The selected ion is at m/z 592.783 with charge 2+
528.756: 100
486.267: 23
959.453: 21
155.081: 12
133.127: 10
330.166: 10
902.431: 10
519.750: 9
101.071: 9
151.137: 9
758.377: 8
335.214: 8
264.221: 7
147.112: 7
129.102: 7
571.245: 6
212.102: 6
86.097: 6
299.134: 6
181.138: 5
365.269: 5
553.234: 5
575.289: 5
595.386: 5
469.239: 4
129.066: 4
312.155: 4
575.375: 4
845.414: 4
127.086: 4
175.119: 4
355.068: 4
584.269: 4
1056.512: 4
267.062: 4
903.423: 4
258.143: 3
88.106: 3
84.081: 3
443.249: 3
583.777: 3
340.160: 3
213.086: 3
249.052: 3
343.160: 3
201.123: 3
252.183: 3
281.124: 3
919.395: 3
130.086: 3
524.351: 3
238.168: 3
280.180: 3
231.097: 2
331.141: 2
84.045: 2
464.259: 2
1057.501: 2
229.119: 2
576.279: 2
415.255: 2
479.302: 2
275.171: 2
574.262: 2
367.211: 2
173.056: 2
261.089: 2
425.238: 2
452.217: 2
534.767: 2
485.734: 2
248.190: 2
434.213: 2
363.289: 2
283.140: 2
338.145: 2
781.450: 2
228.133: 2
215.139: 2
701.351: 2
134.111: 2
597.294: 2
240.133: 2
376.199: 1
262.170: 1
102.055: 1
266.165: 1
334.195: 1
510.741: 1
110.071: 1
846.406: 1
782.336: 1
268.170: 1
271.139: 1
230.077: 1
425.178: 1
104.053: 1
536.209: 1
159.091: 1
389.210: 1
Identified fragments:
147.112 y1 +K
275.171 y2 +Q
389.210 y3 +N
486.267 y4 +P
701.351 y6 +SQ
758.377 y7 +G
845.414 y8 +S
902.431 y9 +G
959.453 y10 +G
1056.512 y11 +P
528.756 y11 2+
129.066 b2 +GA
283.140 b4 +PG
340.160 b5 +G
571.245 b8 +SGS
129.102 y1-H2O
130.086 y1-NH3
258.143 y2-NH3
469.239 y4-NH3
597.294 y5-NH3
519.750 y11-H2O 2+
553.234 b8-H2O
101.071 a2
583.777 precursor-H2O 2+
584.269 precursor-NH3 2+
127.086 int. PG-CO
155.081 int. PG
212.102 int. PN
299.134 int. PGGS
84.045 imm. Q-NH3
84.081 imm. K-NH3
Possible sequences:
  GAPGGSGSQPNQK, firm
Bonds covered: 11 of 12
Precursor neutral mass: 1183.551 Da

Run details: The biological material was derived from Homo sapiens. Experimental condition: strain: HCA2-hTert; material: primary fibroblasts; genotype: ATG5 knockout; treatment: heavy SILAC labeling (13C6 Arg, 13C6 Lys); time: 4 days of labeling; medium: SILAC MEM with 15% dialyzed FBS; setting: confluent quiescent culture; fraction: 1. Peptide fragmentation: HCD.